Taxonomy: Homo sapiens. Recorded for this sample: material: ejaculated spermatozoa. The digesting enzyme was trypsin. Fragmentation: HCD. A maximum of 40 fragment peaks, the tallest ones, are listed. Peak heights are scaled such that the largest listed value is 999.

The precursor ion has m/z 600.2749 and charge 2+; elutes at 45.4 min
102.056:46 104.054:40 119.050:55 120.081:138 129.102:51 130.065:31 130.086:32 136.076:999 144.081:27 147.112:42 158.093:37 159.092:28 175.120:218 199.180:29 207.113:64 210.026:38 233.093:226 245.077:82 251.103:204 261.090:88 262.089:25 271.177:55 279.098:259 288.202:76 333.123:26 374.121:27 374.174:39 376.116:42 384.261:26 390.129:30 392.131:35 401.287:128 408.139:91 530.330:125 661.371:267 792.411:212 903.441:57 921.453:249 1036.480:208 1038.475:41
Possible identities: {"YDEMMELLR": "99%"}
Theoretical neutral mass: 1198.5362 Da | Error: -0.8 ppm | Protein: Dynein axonemal heavy chain 17 (DNAH17, Q9UFH2)
Fragment annotation:
- 102.06: imm. E
- 104.05: imm. M
- 136.08: imm. Y
- 158.09: y1-NH3
- 175.12: y1
- 245.08: DE internal
- 251.10: a2
- 261.09: b2-H2O
- 271.18: y2-NH3
- 279.10: b2
- 288.20: y2
- 374.12: EMM-H2O internal
- 374.17: MEL internal
- 376.12: DEM internal
- 384.26: y3-NH3
- 390.13: b3-H2O
- 392.13: EMM internal
- 401.29: y3
- 408.14: b3
- 530.33: y4
- 661.37: y5
- 792.41: y6
- 903.44: y7-H2O
- 921.45: y7
- 1036.48: y8